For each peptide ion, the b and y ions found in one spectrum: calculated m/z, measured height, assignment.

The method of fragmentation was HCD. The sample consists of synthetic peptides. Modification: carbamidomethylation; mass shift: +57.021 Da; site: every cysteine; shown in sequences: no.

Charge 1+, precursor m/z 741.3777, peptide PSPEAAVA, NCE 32
[185.092, 18] = b2
[189.123, 4] = y2
[282.145, 3] = b3
[411.187, 45] = b4
[482.225, 37] = b5
[553.262, 100] = b6
[557.293, 53] = y6
[644.325, 4] = y7
[652.330, 36] = b7

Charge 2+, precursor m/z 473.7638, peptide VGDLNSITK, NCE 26
[147.113, 4] = y1
[157.097, 16] = b2
[248.160, 7] = y2
[272.124, 13] = b3
[361.245, 2] = y3
[385.208, 2] = b4
[448.277, 6] = y4
[562.320, 17] = y5
[675.404, 15] = y6
[790.430, 37] = y7
[847.452, 100] = y8

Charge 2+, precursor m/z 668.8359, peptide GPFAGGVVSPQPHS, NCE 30
[155.081, 56] = b2
[243.109, 9] = y2
[302.150, 72] = b3
[340.162, 100] = y3
[373.187, 33] = b4
[430.208, 13] = b5
[468.220, 4] = y4
[487.230, 14] = b6
[565.273, 63] = y5
[586.298, 19] = b7
[616.315, 2] = b13(2+)
[640.325, 7] = y13(2+)
[652.305, 55] = y6
[685.367, 10] = b8
[751.373, 52] = y7
[772.399, 5] = b9
[850.442, 13] = y8
[907.463, 31] = y9
[964.485, 83] = y10
[997.510, 5] = b11
[1035.522, 43] = y11
[1182.590, 16] = y12

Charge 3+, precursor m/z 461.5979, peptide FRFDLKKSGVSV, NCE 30
[118.086, 38] = y1
[205.118, 42] = y2
[304.177, 5] = b2
[352.719, 3] = y7(2+)
[409.261, 39] = y8(2+)
[468.277, 6] = b7(2+)
[511.793, 4] = b8(2+)
[540.303, 9] = b9(2+)
[566.272, 100] = b4
[576.335, 25] = y6
[589.838, 45] = b10(2+)
[633.354, 43] = b11(2+)
[679.356, 8] = b5
[704.430, 11] = y7
[807.451, 10] = b6
[935.546, 5] = b7

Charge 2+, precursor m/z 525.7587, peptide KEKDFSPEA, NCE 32
[219.098, 8] = y2
[258.145, 12] = b2
[316.150, 100] = y3
[403.182, 9] = y4
[416.714, 27] = b7(2+)
[481.235, 29] = b8(2+)
[648.335, 13] = b5
[735.367, 81] = b6
[793.373, 12] = y7
[832.420, 9] = b7
[922.415, 17] = y8
[961.463, 9] = b8

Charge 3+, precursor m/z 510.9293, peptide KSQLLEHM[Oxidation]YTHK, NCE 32
[147.113, 46] = y1
[216.134, 9] = b2
[284.172, 28] = y2
[344.193, 6] = b3
[385.219, 16] = y3
[416.692, 24] = y6(2+)
[418.735, 33] = b7(2+)
[457.277, 18] = b4
[481.213, 6] = y7(2+)
[492.253, 16] = b8(2+)
[537.755, 9] = y8(2+)
[548.283, 28] = y4
[570.361, 13] = b5
[573.784, 4] = b9(2+)
[594.298, 25] = y9(2+)
[624.308, 4] = b10(2+)
[658.327, 10] = y10(2+)
[692.838, 42] = b11(2+)
[695.318, 34] = y5
[699.404, 33] = b6
[701.843, 100] = y11(2+)
[832.377, 24] = y6
[836.462, 10] = b7
[961.420, 19] = y7
[1074.504, 18] = y8
[1187.588, 9] = y9
[1247.609, 3] = b10

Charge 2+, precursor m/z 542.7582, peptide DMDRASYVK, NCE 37
[147.113, 79] = y1
[246.181, 15] = y2
[247.075, 5] = b2
[338.640, 3] = b6(2+)
[362.102, 2] = b3
[362.211, 4] = y6(2+)
[485.245, 9] = y8(2+)
[518.203, 8] = b4
[567.314, 3] = y5
[589.240, 6] = b5
[676.272, 56] = b6
[838.442, 4] = y7
[839.335, 100] = b7
[938.404, 20] = b8